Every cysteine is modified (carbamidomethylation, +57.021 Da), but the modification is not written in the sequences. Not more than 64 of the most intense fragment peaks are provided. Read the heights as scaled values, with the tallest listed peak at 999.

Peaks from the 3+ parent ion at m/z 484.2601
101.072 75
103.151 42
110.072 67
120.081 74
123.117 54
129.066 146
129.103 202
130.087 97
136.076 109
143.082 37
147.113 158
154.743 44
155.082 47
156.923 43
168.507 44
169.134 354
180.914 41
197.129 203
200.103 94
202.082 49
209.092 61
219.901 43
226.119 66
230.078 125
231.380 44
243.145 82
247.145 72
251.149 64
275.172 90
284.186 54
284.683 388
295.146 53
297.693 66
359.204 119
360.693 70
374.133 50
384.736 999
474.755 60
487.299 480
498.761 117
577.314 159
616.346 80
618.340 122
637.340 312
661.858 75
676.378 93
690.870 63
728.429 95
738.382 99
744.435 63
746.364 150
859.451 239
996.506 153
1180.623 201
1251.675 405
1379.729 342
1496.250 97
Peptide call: AGAAALHIEDQVGAK
Match confidence: 99%
Also possible: n/a
Chemical formula: C62H103N19O21; Intensity explained: 33%; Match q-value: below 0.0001; Order not fixed by the main ion series: A5-L6, E9-V12, G13-A14
Fragment annotation:
a2: 101.072
immonium H: 110.072
b2: 129.066
y1-H2O: 129.103
y1-NH3: 130.087
y1: 147.113
b3: 200.103
y3: 275.172
y9++: 498.761
y13++: 661.858
y7: 746.364
y8: 859.451
y9: 996.506
y11: 1180.623
y12: 1251.675
y14: 1379.729

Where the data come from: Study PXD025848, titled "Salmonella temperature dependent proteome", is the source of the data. Organism(s): Salmonella enterica subsp. enterica serovar Typhimurium str. 14028S. Recorded for this sample: strain: 14028s (NCTC 12023); genotype: wild type; material: whole cell lysate; treatment: growth temperature 20 °C; medium: LB medium. Peptides were generated by digestion with trypsin. The mass spectrometer was Q Exactive.